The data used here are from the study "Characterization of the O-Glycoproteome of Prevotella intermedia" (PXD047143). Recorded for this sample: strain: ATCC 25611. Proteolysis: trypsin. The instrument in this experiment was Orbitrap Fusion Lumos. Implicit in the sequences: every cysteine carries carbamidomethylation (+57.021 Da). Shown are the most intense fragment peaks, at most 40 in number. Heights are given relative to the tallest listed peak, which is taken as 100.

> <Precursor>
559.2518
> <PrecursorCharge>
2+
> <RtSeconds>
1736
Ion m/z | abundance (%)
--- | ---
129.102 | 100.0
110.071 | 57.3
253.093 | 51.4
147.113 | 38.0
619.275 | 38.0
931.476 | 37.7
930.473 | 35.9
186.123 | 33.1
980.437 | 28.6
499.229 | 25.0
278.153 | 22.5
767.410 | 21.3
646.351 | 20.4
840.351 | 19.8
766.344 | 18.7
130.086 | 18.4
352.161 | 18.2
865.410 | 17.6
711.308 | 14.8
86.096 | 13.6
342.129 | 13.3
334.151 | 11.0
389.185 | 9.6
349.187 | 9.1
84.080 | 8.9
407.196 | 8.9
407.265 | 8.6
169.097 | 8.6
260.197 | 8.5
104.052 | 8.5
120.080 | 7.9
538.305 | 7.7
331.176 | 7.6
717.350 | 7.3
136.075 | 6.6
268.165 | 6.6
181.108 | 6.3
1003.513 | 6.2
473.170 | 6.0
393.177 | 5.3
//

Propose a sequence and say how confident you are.
HDVFPDEMK (prob. 0.99)

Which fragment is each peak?
84.080 (K-NH3 immonium); 104.052 (M immonium); 110.071 (H immonium); 120.080 (F immonium); 129.102 (y1-H2O); 130.086 (y1-NH3); 147.113 (y1); 253.093 (b2); 278.153 (y2); 334.151 (b3-H2O); 342.129 (int. PDE); 352.161 (b3); 389.185 (y3-H2O); 407.196 (y3); 473.170 (int. PDEM); 499.229 (b4); 619.275 (y5); 711.308 (b6); 766.344 (y6); 840.351 (b7); 865.410 (y7); 980.437 (y8)
Probably co-isolated: GKYTQMFIK/2 at m/z 558.30, with 186.123 (b2); 260.197 (y2); 349.187 (b3); 407.265 (y3); 538.305 (y4); 767.410 (y6); 930.473 (y7)